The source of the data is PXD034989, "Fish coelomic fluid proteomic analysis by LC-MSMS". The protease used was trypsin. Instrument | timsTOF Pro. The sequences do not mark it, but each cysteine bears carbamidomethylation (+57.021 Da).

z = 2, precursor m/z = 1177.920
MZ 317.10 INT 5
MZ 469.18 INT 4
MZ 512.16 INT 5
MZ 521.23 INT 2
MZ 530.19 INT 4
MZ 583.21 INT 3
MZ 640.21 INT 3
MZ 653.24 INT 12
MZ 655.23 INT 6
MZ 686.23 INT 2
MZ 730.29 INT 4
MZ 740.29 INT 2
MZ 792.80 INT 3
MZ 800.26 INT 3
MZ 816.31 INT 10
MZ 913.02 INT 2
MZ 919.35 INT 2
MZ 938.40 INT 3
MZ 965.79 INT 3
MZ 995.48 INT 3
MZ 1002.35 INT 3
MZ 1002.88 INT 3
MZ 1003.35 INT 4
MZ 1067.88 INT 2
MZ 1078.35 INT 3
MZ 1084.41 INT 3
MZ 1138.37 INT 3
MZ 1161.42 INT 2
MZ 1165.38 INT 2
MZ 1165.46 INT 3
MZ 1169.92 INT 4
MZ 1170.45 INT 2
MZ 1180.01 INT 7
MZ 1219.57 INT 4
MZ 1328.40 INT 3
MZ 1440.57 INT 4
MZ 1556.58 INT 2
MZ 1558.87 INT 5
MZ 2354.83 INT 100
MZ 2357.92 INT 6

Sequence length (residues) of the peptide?
Residues: 18.

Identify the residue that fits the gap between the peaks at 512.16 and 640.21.
Between the peaks lies a gap of 128.05, matching glutamine (Q), for which the residue mass is 128.06.

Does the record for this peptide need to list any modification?
No, none to report.

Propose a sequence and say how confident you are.
GYMCQCDYSCLTYGECCK
Certainty: firm, 99%

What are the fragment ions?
{"y5": 653.24, "y6": 816.31, "y11": 1440.57, "y15^2": 1002.35, "y16^2": 1067.88, "b4": 512.16, "b5": 640.21, "b6": 800.26, "b8": 1078.35, "b9": 1165.38, "prec": 2354.83}

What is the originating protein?
Proteoglycan 4b (prg4b, A0A8D0D7H1, Sander lucioperca), residues 36 to 53.

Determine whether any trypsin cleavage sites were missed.
None were missed.

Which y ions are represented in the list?
y5, y6, y11, y15 and y16.

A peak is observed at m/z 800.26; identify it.
Identity of m/z 800.26: b6 - the first 6 residues (GYMCQC), charge 1+.